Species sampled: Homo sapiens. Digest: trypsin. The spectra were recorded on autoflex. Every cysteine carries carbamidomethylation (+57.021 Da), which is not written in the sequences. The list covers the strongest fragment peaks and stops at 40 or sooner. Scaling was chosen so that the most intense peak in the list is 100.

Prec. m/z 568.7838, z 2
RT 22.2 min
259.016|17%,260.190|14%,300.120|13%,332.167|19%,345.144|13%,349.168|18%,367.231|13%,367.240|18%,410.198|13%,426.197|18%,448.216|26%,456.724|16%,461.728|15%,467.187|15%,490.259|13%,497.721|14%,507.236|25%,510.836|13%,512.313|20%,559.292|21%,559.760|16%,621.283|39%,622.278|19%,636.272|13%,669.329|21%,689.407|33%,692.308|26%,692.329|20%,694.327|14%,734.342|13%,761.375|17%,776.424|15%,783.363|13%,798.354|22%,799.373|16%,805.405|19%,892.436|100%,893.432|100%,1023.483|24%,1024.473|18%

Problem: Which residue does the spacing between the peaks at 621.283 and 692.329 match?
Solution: Peak-to-peak difference 71.046; matches alanine (A), residue mass 71.037.

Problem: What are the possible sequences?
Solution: LMSLANSSEGK (0.99)

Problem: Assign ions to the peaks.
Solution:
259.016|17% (?),260.190|14% (?),300.120|13% (?),332.167|19% (b3),345.144|13% (?),349.168|18% (?),367.231|13% (?),367.240|18% (?),410.198|13% (?),426.197|18% (?),448.216|26% (?),456.724|16% (?),461.728|15% (?),467.187|15% (?),490.259|13% (?),497.721|14% (?),507.236|25% (y5),510.836|13% (?),512.313|20% (?),559.292|21% (?),559.760|16% (?),621.283|39% (y6),622.278|19% (?),636.272|13% (?),669.329|21% (?),689.407|33% (?),692.308|26% (?),692.329|20% (y7),694.327|14% (?),734.342|13% (?),761.375|17% (?),776.424|15% (?),783.363|13% (?),798.354|22% (?),799.373|16% (?),805.405|19% (y8),892.436|100% (y9),893.432|100% (y9 isotope),1023.483|24% (y10),1024.473|18% (?)